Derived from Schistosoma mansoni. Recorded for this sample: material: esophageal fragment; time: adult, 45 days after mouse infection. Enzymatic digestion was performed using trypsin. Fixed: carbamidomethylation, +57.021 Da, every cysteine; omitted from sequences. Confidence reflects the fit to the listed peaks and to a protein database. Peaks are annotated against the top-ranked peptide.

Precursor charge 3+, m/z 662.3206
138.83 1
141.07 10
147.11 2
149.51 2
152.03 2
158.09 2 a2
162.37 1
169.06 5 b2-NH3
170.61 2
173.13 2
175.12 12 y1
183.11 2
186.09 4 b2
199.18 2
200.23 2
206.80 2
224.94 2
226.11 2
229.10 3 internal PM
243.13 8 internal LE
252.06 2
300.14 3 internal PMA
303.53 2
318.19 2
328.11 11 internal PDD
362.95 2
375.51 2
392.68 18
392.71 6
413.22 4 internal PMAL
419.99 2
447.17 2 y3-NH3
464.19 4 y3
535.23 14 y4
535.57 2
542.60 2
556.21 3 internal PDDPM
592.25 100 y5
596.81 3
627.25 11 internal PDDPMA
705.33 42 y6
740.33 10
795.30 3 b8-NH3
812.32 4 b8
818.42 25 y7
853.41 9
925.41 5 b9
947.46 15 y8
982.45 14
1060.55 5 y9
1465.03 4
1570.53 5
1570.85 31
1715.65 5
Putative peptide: ANPDDPMALLELIGACER
Confidence: very strong
Modifications: only the fixed ones; Chemical formula: C83H137N23O29S2; Calculated monoisotopic mass: 1983.9394 Da; Mass error: +0.3 ppm; Intensity explained: 65%; Neutral mass: 1983.940 Da